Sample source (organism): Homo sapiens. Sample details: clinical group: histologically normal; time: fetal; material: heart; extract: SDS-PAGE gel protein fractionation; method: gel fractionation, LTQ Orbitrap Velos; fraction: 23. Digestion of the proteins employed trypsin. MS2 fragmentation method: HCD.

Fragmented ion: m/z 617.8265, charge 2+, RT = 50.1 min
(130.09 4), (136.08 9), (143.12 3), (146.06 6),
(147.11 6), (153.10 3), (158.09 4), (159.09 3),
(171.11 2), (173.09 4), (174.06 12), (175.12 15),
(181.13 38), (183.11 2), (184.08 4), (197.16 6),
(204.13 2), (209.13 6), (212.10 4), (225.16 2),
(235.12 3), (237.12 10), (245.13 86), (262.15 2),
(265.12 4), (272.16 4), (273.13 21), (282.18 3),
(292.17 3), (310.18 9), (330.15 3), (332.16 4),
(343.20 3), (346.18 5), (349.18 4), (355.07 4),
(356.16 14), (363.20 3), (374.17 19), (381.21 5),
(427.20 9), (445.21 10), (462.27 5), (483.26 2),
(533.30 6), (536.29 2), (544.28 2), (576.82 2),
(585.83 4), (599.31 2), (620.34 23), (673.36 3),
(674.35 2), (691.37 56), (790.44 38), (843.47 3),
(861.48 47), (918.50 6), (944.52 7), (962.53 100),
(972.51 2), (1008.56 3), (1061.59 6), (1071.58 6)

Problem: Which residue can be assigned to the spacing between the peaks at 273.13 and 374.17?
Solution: Between the peaks lies a gap of 101.04, matching threonine (T), for which the residue mass is 101.05.

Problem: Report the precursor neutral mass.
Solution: The expression (m/z − 1.00728) × 2 evaluates to 1233.638 Da.

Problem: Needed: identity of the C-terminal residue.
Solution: Arginine, written R.

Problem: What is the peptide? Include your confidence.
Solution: [Acetyl]-MVTAVASALSSR - 0.99

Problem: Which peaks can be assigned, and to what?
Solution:
- 143.12: AV-CO internal
- 146.06: a1
- 158.09: y1-NH3
- 171.11: AV internal
- 173.09: TA internal
- 174.06: b1
- 175.12: y1
- 245.13: a2
- 262.15: y2
- 272.16: VTA internal
- 273.13: b2
- 332.16: y3-NH3
- 343.20: TAVA internal
- 346.18: a3
- 349.18: y3
- 356.16: b3-H2O
- 374.17: b3
- 427.20: b4-H2O
- 445.21: b4
- 462.27: y4
- 533.30: y5
- 544.28: b5
- 620.34: y6
- 673.36: y7-H2O
- 674.35: y7-NH3
- 691.37: y7
- 790.44: y8
- 843.47: y9-H2O
- 861.48: y9
- 944.52: y10-H2O
- 962.53: y10
- 1061.59: y11